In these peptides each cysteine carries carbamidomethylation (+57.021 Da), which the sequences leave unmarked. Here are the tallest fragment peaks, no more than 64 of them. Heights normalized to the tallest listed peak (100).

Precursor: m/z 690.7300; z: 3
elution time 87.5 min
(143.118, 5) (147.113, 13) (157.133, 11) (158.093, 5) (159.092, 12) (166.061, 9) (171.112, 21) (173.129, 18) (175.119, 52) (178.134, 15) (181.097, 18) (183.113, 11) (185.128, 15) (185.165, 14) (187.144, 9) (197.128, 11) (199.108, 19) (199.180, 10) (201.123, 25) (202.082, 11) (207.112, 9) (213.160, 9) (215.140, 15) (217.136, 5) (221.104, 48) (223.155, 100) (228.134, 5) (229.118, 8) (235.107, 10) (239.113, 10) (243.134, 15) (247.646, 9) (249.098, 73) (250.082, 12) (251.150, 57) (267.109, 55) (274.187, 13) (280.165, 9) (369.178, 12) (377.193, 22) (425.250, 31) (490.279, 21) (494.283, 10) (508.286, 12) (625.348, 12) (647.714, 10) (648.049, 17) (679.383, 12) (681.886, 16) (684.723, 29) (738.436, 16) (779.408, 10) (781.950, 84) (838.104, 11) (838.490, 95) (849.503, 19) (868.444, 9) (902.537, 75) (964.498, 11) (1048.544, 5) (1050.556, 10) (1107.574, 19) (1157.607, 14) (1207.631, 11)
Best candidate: EHKLSLITIADLIEYRR - very high, 99%
Precursor error: +2.3 ppm
Cleavages seen: 10 of 16
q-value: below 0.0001
Protein: 3,4-dihydroxy-2-butanone 4-phosphate synthase (ribBA, Q1D6W6)
Protein positions: 188-204
Species: Myxococcus xanthus
Order not shown by the fragments: T8-D11, L12-E14, Y15-R16
Explained peaks: {"157.133": "int(IA-CO)", "158.093": "y1-NH3", "173.129": "int(LS-CO)", "175.119": "y1", "183.113": "int(LS-H2O)", "185.128": "int(IA)", "187.144": "int(IT-CO)", "197.128": "int(IT-H2O)", "201.123": "int(LS)", "215.140": "int(IT)", "229.118": "int(DL)", "239.113": "a2", "243.134": "int(IE)", "247.646": "y3(2+)", "249.098": "b2-H2O", "267.109": "b2", "377.193": "b3-H2O", "425.250": "y6(2+)", "490.279": "b4-H2O", "494.283": "y3", "508.286": "b4", "625.348": "y10(2+)", "647.714": "y16(3+)", "648.049": "y16(3+) M+1", "681.886": "y11(2+)", "684.723": "precursor-H2O(3+)", "738.436": "y12(2+)", "781.950": "y13(2+)", "838.490": "y14(2+)", "902.537": "y15(2+)"}

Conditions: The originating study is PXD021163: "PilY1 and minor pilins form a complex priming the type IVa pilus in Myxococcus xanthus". The sample was prepared from Myxococcus xanthus DK 1622. Sample details: strain: DK1622 derivative. The proteins had been digested by trypsin. The peptides were measured on Q Exactive.